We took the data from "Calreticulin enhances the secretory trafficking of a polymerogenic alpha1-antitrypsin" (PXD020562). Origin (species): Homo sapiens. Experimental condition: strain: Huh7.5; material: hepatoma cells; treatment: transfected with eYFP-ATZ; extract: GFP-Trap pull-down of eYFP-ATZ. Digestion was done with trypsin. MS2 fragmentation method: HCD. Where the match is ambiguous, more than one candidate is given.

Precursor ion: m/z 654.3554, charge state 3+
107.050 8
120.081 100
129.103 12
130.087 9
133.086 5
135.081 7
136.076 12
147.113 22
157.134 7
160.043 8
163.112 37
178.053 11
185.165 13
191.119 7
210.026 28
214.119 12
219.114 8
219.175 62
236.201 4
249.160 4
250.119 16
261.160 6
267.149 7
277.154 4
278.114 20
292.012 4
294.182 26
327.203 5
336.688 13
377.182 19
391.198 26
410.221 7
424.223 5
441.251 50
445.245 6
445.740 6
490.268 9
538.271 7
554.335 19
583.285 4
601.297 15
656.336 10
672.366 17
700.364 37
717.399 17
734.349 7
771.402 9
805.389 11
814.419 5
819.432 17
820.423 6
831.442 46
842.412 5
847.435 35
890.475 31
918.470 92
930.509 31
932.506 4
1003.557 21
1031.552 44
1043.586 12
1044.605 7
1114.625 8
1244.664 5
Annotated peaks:
ion	m/z
F immonium	120.081
y1-H2O	129.103
y1-NH3	130.087
Y immonium	136.076
y1	147.113
int(FA-CO)	191.119
int(VN)	214.119
int(FA)	219.114
int(NY-CO)	250.119
int(IF)	261.160
y2-NH3	277.154
int(NY)	278.114
y2	294.182
int(LVN)	327.203
int(VNY)	377.182
int(NYI)	391.198
b7^2+	424.223
y3	441.251
int(LVNY)	490.268
int(NYIF)	538.271
y4	554.335
b5-H2O	583.285
b5	601.297
a6	672.366
b6	700.364
y5	717.399
y6-NH3	814.419
a7	819.432
y6	831.442
b7	847.435
a8	890.475
b8	918.470
y7	930.509
a9	1003.557
b9	1031.552
y8	1043.586
y9	1114.625
b11	1244.664
Hits:
* LDRDTVFALVNYIFFK | 0.99
Calculated monoisotopic mass: 1960.0458 Da
Precursor error: -0.7 ppm
Share of listed intensity explained: 74%
Cleavages seen: 11 of 15
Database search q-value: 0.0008
Protein: Alpha-1-antitrypsin (SERPINA1, P01009)
Cleavage: one end was not made by the enzyme
Order taken from the database: L1-T5